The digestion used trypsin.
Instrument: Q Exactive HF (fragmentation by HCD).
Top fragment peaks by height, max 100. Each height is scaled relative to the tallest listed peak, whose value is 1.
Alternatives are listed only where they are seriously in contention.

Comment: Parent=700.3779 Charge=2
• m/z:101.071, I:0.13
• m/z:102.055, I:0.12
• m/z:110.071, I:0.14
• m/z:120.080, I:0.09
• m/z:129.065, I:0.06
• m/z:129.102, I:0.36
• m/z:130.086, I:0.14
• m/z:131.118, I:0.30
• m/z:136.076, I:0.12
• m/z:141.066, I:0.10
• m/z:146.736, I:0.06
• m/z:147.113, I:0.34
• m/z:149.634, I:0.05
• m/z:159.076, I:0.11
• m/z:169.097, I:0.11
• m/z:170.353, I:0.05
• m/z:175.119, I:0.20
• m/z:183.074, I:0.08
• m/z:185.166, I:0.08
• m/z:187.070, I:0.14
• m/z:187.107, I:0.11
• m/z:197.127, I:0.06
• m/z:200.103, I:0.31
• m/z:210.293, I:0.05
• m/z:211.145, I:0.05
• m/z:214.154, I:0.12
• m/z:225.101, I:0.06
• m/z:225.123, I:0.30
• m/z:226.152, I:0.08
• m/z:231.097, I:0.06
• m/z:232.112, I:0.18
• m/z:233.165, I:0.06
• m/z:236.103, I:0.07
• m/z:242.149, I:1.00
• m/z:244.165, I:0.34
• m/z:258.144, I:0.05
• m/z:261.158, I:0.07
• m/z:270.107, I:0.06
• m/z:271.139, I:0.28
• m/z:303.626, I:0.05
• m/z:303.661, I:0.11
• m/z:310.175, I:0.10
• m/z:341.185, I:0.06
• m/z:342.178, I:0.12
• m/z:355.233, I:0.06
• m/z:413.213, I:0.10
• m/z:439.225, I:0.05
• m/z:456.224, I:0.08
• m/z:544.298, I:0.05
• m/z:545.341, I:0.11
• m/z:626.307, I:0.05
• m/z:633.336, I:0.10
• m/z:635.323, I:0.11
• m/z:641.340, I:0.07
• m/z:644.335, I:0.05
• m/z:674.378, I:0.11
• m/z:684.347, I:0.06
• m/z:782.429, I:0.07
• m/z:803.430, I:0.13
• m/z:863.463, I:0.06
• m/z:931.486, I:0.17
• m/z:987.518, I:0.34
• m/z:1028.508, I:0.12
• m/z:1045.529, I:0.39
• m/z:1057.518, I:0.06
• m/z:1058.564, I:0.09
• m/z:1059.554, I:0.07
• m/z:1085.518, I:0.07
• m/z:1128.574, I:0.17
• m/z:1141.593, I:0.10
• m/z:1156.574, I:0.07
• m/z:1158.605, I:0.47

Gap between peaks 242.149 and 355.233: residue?
A difference of 113.084 is observed; it matches leucine or isoleucine (L/I), residue mass 113.084.

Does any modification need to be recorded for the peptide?
The answer is no.

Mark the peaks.
147.113: y1 +K
545.341: y4 +ERL
674.378: y5 +E
803.430: y6 +E
931.486: y7 +Q
1045.529: y8 +N
1158.605: y9 +I
242.149: b2 +IQ
355.233: b3 +I
129.102: y1-H2O
130.086: y1-NH3
1028.508: y8-NH3
1141.593: y9-NH3
635.323: y10-NH3 2+
225.123: b2-NH3
214.154: a2
101.071: Q immonium
102.055: E immonium

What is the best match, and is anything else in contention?
IQINQEEERLK (firm, 99%)

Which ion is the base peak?
You are looking at b2 at m/z 242.149, which corresponds to the first 2 residues (IQ), charge 1+.

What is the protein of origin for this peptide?
RNA-binding protein 34 (RBM34, P42696, Homo sapiens), residues 172 to 182.